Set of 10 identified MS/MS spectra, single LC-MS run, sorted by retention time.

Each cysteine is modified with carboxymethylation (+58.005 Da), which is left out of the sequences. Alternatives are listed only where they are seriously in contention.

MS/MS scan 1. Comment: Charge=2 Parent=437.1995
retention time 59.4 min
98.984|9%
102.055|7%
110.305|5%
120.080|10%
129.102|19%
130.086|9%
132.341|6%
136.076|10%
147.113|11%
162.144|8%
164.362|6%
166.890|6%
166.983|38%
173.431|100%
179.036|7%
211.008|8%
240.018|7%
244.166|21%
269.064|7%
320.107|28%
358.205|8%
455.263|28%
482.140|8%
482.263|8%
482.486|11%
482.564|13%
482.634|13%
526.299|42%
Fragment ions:
| m/z | ion |
|---|---|
| 147.113 | y1 |
| 244.166 | y2 |
| 358.205 | y3 |
| 455.263 | y4 |
| 526.299 | y5 |
| 129.102 | y1-H2O |
| 130.086 | y1-NH3 |
| 320.107 | a2 |
Likeliest peptide: CWAPNPK - 0.99
Share of listed intensity explained: 37%
Bond coverage: 5 of 6
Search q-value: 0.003
Taxon: Mus musculus

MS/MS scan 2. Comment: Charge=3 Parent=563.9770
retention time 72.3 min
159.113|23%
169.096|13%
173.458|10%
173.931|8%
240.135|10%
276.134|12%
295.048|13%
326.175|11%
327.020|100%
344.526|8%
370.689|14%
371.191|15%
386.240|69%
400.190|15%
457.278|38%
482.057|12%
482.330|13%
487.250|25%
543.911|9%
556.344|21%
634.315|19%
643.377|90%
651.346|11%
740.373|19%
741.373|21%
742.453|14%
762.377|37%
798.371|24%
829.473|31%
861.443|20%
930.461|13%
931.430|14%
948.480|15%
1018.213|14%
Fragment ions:
| m/z | ion |
|---|---|
| 386.240 | y4 |
| 457.278 | y5 |
| 556.344 | y6 |
| 643.377 | y7 |
| 742.453 | y8 |
| 829.473 | y9 |
| 487.250 | b4 |
| 634.315 | b5 |
| 762.377 | b6 |
| 861.443 | b7 |
| 948.480 | b8 |
| 930.461 | b8-H2O |
| 169.096 | int AP |
| 240.135 | int APA |
| 276.134 | int QF |
Likeliest peptide: KTEQFQVSVSVAPAAK - 0.99
Share of listed intensity explained: 55%
Bond coverage: 9 of 15
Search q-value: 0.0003
Taxon: Bos taurus

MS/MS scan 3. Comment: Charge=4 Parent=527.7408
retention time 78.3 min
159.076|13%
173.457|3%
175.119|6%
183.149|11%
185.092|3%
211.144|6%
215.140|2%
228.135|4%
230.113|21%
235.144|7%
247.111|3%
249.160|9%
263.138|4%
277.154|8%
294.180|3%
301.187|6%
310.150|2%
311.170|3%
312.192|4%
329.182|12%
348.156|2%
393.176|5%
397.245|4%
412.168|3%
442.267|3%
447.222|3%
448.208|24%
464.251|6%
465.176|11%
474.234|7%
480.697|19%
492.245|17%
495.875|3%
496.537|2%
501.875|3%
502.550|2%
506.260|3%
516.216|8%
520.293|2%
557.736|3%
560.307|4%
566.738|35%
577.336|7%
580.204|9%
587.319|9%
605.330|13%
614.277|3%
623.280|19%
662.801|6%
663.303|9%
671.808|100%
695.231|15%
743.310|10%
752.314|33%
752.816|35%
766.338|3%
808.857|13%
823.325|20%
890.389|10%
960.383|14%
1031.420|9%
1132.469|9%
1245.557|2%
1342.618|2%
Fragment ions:
| m/z | ion |
|---|---|
| 175.119 | y1 |
| 465.176 | y3 |
| 580.204 | y4 |
| 695.231 | y5 |
| 823.325 | y6 |
| 412.168 | y6++ |
| 960.383 | y7 |
| 480.697 | y7++ |
| 1031.420 | y8 |
| 516.216 | y8++ |
| 1132.469 | y9 |
| 566.738 | y9++ |
| 1245.557 | y10 |
| 623.280 | y10++ |
| 1342.618 | y11 |
| 671.808 | y11++ |
| 448.208 | y11+++ |
| 752.314 | y12++ |
| 501.875 | y12+++ |
| 808.857 | y13++ |
| 890.389 | y14++ |
| 159.076 | b2 |
| 230.113 | b3 |
| 329.182 | b4 |
| 492.245 | b5 |
| 605.330 | b6 |
| 766.338 | b7 |
| 557.736 | y9-H2O++ |
| 614.277 | y10-H2O++ |
| 662.801 | y11-H2O++ |
| 743.310 | y12-H2O++ |
| 311.170 | b4-H2O |
| 474.234 | b5-H2O |
| 587.319 | b6-H2O |
| 301.187 | a4 |
| 464.251 | a5 |
| 577.336 | a6 |
| 183.149 | int PL-CO |
| 211.144 | int PL |
| 215.140 | int LT |
| 228.135 | int GAV |
| 235.144 | int VY-CO |
| 249.160 | int YL-CO |
| 263.138 | int VY |
| 277.154 | int YL |
| 294.180 | int PLT-H2O |
| 310.150 | int TAH |
| 312.192 | int PLT |
| 663.303 | y11-H2O++ 13C |
| 752.816 | y12++ 13C |
Likeliest peptide: TGAVYLCPLTAHKDDCER - 0.99
Share of listed intensity explained: 93%
Bond coverage: 15 of 17
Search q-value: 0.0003
Taxon: Mus musculus

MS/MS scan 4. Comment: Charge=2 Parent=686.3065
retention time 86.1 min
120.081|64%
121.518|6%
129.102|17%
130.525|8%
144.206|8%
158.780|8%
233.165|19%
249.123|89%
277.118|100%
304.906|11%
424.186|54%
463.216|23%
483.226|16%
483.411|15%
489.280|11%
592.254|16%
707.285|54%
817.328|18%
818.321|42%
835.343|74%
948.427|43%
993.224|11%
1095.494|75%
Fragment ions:
| m/z | ion |
|---|---|
| 463.216 | y5 |
| 592.254 | y6 |
| 707.285 | y7 |
| 835.343 | y8 |
| 948.427 | y9 |
| 1095.494 | y10 |
| 277.118 | b2 |
| 424.186 | b3 |
| 129.102 | y1-H2O |
| 817.328 | y8-H2O |
| 818.321 | y8-NH3 |
| 249.123 | a2 |
| 120.081 | imm. F |
Likeliest peptide: FEFIQDESGGDK - 0.99
Share of listed intensity explained: 86%
Bond coverage: 6 of 11
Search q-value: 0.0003

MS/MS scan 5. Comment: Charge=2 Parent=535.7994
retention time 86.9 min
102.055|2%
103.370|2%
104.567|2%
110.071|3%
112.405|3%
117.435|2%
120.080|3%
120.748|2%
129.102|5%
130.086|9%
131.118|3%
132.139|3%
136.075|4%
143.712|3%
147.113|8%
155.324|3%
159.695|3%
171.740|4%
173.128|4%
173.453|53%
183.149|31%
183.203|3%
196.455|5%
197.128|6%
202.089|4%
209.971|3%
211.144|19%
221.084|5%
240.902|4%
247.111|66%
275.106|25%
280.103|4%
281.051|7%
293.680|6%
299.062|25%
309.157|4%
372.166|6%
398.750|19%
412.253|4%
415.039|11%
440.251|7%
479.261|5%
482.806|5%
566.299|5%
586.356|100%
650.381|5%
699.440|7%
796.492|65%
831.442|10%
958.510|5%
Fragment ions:
| m/z | ion |
|---|---|
| 147.113 | y1 |
| 586.356 | y6 |
| 293.680 | y6++ |
| 699.440 | y7 |
| 796.492 | y8 |
| 398.750 | y8++ |
| 479.261 | y9++ |
| 275.106 | b2 |
| 129.102 | y1-H2O |
| 130.086 | y1-NH3 |
| 247.111 | a2 |
| 183.149 | int PL-CO |
| 211.144 | int PL |
| 440.251 | int PGTAL |
Likeliest peptide: ICPLPGTALK - 0.99
Share of listed intensity explained: 63%
Bond coverage: 5 of 9
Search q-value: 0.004
Taxon: Mus musculus

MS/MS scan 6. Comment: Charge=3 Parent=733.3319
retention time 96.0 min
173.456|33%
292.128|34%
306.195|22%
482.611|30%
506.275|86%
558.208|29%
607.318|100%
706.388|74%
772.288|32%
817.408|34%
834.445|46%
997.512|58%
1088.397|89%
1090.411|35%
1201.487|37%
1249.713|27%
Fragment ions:
| m/z | ion |
|---|---|
| 506.275 | y4 |
| 607.318 | y5 |
| 706.388 | y6 |
| 834.445 | y7 |
| 997.512 | y8 |
| 558.208 | b5 |
| 772.288 | b7 |
| 1088.397 | b10 |
| 1201.487 | b11 |
| 817.408 | y7-NH3 |
| 292.128 | int YQ |
Likeliest peptide: CPNGQVDSNDIYQVTPAYR - 0.90
Share of listed intensity explained: 81%
Bond coverage: 8 of 18
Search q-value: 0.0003
Taxon: Mus musculus

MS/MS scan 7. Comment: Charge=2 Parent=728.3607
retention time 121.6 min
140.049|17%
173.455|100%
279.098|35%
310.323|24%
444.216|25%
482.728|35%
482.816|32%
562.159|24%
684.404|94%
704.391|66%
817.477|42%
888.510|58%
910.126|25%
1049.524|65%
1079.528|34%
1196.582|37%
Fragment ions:
| m/z | ion |
|---|---|
| 704.391 | y6 |
| 817.477 | y7 |
| 888.510 | y8 |
| 1049.524 | y9 |
| 1196.582 | y10 |
Likeliest peptide: TGTFCALSTVLER - 0.90
Share of listed intensity explained: 37%
Bond coverage: 5 of 12
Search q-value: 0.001
Taxon: Mus musculus

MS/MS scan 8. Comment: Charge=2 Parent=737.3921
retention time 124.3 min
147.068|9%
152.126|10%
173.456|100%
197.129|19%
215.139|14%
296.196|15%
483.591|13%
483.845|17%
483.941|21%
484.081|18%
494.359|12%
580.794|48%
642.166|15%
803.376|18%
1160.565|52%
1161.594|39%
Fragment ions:
| m/z | ion |
|---|---|
| 803.376 | y6 |
| 1160.565 | y9 |
| 580.794 | y9++ |
| 215.139 | b2 |
| 197.129 | b2-H2O |
| 296.196 | b3-H2O |
Likeliest peptide: ITVPFLEQCPIR - 0.90
Share of listed intensity explained: 40%
Bond coverage: 3 of 11
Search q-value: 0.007
Taxon: Mus musculus

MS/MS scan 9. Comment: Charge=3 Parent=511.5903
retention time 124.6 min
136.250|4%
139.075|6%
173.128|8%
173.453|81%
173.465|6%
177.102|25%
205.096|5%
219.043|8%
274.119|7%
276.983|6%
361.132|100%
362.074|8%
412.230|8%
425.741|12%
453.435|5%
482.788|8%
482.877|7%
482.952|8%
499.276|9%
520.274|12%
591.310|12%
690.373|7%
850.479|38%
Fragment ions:
| m/z | ion |
|---|---|
| 412.230 | y4 |
| 850.479 | y8 |
| 425.741 | y8++ |
| 499.276 | y9++ |
| 205.096 | b2 |
| 177.102 | a2 |
Likeliest peptide: GFLGCFPDIIGAHK - 0.90
Share of listed intensity explained: 25%
Bond coverage: 4 of 13
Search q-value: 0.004
Taxon: Mus musculus

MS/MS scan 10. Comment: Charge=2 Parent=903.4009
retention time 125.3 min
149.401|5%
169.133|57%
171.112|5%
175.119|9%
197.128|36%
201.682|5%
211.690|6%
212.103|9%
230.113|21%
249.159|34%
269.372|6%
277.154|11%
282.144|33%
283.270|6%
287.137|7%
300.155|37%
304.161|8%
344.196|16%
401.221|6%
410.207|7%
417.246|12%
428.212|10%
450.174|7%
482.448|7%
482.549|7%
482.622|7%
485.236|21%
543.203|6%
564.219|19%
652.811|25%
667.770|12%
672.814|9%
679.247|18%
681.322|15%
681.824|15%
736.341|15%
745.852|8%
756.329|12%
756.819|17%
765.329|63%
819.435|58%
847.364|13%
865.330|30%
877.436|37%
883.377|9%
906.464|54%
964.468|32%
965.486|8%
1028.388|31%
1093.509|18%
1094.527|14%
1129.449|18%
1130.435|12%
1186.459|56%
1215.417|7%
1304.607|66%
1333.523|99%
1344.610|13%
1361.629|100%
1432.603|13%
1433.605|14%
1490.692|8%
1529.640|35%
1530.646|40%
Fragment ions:
| m/z | ion |
|---|---|
| 175.119 | y1 |
| 450.174 | y3 |
| 564.219 | y4 |
| 679.247 | y5 |
| 865.330 | y6 |
| 1028.388 | y7 |
| 1129.449 | y8 |
| 1186.459 | y9 |
| 1333.523 | y10 |
| 1432.603 | y11 |
| 1529.640 | y12 |
| 765.329 | y12++ |
| 277.154 | b2 |
| 756.329 | y12-H2O++ |
| 756.819 | y12-NH3++ |
| 249.159 | a2 |
| 344.196 | int PVF |
| 401.221 | int PVFG |
| 1433.605 | y11 13C |
| 1530.646 | y12 13C |
Likeliest peptide: IYPVFGTYWDNCNR - 0.99
Share of listed intensity explained: 39%
Bond coverage: 11 of 13
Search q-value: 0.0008
Taxon: Mus musculus

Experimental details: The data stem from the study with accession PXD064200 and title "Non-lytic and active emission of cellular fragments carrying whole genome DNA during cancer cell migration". The sample was taken from Mus musculus. Protease for the digest: trypsin. For these measurements the instrument was Orbitrap Fusion.